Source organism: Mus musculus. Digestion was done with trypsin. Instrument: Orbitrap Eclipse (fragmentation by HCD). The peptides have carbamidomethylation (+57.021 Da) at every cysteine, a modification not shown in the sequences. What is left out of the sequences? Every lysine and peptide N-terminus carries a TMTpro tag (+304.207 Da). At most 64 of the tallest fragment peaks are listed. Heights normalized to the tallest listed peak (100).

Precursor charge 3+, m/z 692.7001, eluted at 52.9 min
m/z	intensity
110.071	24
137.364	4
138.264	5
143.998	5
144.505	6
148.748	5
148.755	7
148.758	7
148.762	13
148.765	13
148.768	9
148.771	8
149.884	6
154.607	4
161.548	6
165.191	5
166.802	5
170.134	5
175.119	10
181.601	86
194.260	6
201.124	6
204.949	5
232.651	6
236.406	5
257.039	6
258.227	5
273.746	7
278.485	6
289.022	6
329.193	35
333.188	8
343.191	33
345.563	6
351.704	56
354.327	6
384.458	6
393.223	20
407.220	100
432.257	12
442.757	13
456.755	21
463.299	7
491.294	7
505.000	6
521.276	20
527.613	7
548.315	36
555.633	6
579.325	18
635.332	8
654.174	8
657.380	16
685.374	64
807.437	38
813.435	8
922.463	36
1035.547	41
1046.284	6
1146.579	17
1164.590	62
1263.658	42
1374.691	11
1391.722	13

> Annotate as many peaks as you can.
[(407.220, "b4 2+"), (685.374, "b3"), (1164.590, "y10"), (1263.658, "y11"), (1035.547, "y9"), (807.437, "y7"), (922.463, "y8"), (548.315, "b2"), (343.191, "b3 2+"), (110.071, "imm(H)"), (456.755, "b5 2+"), (521.276, "b6 2+"), (579.325, "y5"), (1146.579, "y10-H2O"), (657.380, "a3"), (1391.722, "y12"), (432.257, "y4"), (1374.691, "y12-NH3"), (175.119, "y1"), (635.332, "b8 2+"), (813.435, "b4"), (333.188, "y3"), (491.294, "b1"), (463.299, "a1"), (201.124, "internal VT")]

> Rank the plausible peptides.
{"WGHQVELDDLFVTGR": "firm"}